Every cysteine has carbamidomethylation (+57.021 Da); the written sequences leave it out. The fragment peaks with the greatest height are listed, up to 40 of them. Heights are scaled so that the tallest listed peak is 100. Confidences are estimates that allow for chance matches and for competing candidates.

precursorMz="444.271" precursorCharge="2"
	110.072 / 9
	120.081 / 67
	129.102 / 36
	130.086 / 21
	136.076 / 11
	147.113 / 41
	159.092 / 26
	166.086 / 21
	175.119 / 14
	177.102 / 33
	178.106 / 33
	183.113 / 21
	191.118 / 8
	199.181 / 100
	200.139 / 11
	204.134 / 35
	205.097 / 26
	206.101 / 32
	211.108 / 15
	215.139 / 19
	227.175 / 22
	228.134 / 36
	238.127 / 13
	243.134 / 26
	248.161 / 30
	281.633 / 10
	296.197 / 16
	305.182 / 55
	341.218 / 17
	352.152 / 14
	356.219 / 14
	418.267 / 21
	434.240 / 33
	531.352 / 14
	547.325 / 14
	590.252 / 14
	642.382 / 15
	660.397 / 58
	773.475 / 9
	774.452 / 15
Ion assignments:
mz,ion
129.102,y1-18
130.086,y1-17
147.113,y1
159.092,Imm-W
200.139,a2
211.108,b2-17
228.134,b2
248.161,y2
341.218,b3
434.240,y3
547.325,y4
774.452,y6
Peptide candidates:
1) LNLLWTK	0.99
PTMs: none
Molecular formula: C43H70N10O10
Intensity explained: 29%
Bond coverage: 6 of 6
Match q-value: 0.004
Neutral mass: 886.527 Da
Residues the ladder does not order: none

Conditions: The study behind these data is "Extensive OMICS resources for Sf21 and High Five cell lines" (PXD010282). Species listed for the study: Spodoptera frugiperda and Trichoplusia ni. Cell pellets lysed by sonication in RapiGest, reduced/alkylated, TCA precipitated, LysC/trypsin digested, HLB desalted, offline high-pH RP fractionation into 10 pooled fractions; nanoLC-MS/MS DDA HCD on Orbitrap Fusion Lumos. Conditions of this sample: strain: Sf21; material: cells; extract: tryptic peptides, high pH reversed-phase prefractionated; method: MaxQuant Andromeda peak list, HCD FTMS. Proteins were cut into peptides with trypsin. These are deconvoluted peaks, so an ion of higher charge, the precursor included, can appear at its 1+ m/z.